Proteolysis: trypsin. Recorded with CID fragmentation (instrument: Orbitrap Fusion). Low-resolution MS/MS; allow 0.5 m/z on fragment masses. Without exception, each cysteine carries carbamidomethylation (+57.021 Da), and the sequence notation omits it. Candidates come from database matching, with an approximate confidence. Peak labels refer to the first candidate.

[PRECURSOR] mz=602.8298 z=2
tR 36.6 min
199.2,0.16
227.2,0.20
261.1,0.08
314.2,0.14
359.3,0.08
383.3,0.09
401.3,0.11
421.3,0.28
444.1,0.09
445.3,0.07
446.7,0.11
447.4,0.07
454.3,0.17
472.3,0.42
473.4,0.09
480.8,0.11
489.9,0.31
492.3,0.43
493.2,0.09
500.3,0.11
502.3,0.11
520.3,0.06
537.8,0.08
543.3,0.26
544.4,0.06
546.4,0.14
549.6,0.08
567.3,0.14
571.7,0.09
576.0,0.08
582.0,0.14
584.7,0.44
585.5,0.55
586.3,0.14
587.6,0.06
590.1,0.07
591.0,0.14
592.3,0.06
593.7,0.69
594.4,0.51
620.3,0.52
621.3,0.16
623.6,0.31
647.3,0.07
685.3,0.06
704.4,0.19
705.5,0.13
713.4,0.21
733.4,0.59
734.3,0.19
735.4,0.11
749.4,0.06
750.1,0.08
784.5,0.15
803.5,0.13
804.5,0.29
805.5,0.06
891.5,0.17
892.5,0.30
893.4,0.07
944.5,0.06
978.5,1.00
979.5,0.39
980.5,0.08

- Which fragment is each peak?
  978.5 y(9)+; 593.7 precursor-H2O++; 733.4 y(6)+; 585.5 b(6)+; 620.3 y(5)+; 492.3 y(4)+; 472.3 b(5)+; 979.5 y(9)+ 13C; 489.9 y(9)++; 804.5 y(7)+; 421.3 y(3)+; 713.4 b(7)+; 227.2 b(2)+; 734.3 y(6)+ 13C; 454.3 b(5)-H2O+; 891.5 y(8)+; 199.2 a(2)+; 621.3 y(5)+ 13C; 784.5 b(8)+; 567.3 b(6)-H2O+; 314.2 b(3)+; 546.4 y(10)++; 586.3 b(6)+ 13C; 401.3 b(4)+; 473.4 b(5)+ 13C; 493.2 y(4)+ 13C; 383.3 b(4)-H2O+; 261.1 y(2)+; 944.5 b(9)+; 805.5 y(7)+ 13C

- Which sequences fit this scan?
  LLSSAIQACNK, 0.99

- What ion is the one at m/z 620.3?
  That peak, m/z 620.3, is y(5)+: the last 5 residues (QACNK), charge 1+.